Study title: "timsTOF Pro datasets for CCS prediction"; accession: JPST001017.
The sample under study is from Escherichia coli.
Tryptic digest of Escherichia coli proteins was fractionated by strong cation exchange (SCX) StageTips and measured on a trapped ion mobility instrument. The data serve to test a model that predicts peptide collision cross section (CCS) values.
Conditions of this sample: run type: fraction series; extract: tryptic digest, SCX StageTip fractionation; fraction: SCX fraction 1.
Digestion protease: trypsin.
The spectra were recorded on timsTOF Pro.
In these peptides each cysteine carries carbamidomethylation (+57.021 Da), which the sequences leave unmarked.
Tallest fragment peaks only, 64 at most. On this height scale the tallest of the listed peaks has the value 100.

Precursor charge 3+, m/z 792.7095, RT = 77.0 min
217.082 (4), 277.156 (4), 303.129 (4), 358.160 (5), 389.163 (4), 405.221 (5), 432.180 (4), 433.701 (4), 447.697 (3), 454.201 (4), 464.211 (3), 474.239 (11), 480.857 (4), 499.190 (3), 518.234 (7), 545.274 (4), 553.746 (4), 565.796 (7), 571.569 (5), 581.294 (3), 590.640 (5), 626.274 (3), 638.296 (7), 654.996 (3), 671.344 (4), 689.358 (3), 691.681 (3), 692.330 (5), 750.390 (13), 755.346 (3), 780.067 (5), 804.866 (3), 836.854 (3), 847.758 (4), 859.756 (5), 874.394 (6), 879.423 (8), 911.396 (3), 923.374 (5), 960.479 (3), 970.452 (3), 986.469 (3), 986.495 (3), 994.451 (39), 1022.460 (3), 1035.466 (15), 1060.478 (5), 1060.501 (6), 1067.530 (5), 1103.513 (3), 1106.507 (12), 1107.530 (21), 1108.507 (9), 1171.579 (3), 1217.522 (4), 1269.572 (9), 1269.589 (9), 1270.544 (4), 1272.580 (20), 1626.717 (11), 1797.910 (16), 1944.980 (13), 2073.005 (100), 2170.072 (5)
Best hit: TAEERDGYIAYIDELYNANR (prob. 90%)
Molecular formula: C103H154N28O37 | Precursor error: +1.6 ppm | Intensity explained: 33% | Bonds covered: 8 of 19 | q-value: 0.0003 | From protein: S-adenosylmethionine decarboxylase proenzyme (speD, P0A7F7) | Organism: Escherichia coli | Order not fixed by the main ion series: T1-E3, E4-I9, L15-Y16, N17-R20
Explained peaks:
994.451,y(8)
1107.530,y(9)
1035.466,b(9)
750.390,y(6)
1106.507,b(10)
1626.717,b(14)
474.239,y(4)
1269.572,b(11)
879.423,y(7)
518.234,b(9)^2
692.330,y(17)^3
358.160,internal-IDE
545.274,y(9)-18^2
553.746,b(10)^2
626.274,b(11)-18^2
804.866,b(14)-18^2